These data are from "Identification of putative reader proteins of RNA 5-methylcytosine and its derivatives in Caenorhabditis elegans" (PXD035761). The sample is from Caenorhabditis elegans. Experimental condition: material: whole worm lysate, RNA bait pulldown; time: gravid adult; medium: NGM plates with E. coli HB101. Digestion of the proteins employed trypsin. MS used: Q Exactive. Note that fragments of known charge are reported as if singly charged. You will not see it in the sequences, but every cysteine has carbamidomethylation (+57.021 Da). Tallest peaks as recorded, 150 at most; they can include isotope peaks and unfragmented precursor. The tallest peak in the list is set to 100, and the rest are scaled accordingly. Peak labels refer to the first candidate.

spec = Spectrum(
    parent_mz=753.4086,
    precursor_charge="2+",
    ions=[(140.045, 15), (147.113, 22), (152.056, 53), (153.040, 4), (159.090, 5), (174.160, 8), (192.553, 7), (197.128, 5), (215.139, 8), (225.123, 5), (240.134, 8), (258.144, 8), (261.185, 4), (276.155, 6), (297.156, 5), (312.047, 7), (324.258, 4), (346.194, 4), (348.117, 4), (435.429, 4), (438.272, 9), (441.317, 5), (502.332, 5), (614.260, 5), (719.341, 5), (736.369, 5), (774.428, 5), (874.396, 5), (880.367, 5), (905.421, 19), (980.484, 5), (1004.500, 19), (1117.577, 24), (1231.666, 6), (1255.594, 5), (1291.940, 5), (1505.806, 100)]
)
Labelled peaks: precursor (1505.806); b9 (1117.577); y1 (147.113); b7 (905.421); b8 (1004.500); y2-H2O (258.144); y2 (276.155); b6 (719.341); imm W (159.090); y4 (502.332)
Peptide call: RFGTEQWVLLEK 99%
Formula: C70H108N18O19
Error: -0.8 ppm
Intensity explained: 51%
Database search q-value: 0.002
Residues whose order the peaks leave open: R1-Q6